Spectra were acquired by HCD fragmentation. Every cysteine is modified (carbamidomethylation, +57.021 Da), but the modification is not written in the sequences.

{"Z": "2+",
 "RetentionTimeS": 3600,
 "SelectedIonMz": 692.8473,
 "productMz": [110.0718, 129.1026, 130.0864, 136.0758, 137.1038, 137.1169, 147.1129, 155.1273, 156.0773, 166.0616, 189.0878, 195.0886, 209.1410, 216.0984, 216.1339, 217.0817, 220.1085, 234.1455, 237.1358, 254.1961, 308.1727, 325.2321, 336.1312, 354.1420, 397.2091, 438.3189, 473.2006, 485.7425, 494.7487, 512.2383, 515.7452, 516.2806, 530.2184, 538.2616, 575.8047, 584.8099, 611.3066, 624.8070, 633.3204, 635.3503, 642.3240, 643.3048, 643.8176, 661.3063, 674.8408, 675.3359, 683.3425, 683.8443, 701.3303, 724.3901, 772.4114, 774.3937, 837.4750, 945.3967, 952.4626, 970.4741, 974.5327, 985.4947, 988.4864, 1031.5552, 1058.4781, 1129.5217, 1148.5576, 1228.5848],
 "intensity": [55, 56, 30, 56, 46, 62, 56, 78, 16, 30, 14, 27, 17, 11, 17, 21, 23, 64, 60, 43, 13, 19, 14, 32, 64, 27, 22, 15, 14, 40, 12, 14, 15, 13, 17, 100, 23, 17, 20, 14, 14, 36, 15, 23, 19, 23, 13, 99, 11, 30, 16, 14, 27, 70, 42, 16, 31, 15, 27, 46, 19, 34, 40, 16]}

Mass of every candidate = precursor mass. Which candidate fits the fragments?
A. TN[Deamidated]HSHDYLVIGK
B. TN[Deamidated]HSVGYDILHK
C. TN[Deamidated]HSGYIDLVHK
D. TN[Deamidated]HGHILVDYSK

Result: D, TN[Deamidated]HGHILVDYSK. Ion types: b and y; matched: 7 for A, 7 for B, 7 for C and 18 for D.

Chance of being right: 0.99
Explained peaks: 110.0718 -> immonium H; 129.1026 -> y1-H2O; 130.0864 -> y1-NH3; 136.0758 -> immonium Y; 147.1129 -> y1; 189.0878 -> a2; 195.0886 -> internal HG; 216.1339 -> y2-H2O; 217.0817 -> b2; 234.1455 -> y2; 308.1727 -> internal GHI; 336.1312 -> b3-H2O; 354.1420 -> b3; 397.2091 -> y3; 485.7425 -> b9-H2O 2+; 494.7487 -> b9 2+; 512.2383 -> y4; 516.2806 -> y9 2+; 575.8047 -> y10-H2O 2+; 584.8099 -> y10 2+; 611.3066 -> y5; 633.3204 -> y11-H2O 2+; 642.3240 -> y11 2+; 661.3063 -> b6; 683.8443 -> precursor-H2O 2+; 724.3901 -> y6; 774.3937 -> b7; 837.4750 -> y7; 970.4741 -> b9-H2O; 974.5327 -> y8; 988.4864 -> b9; 1031.5552 -> y9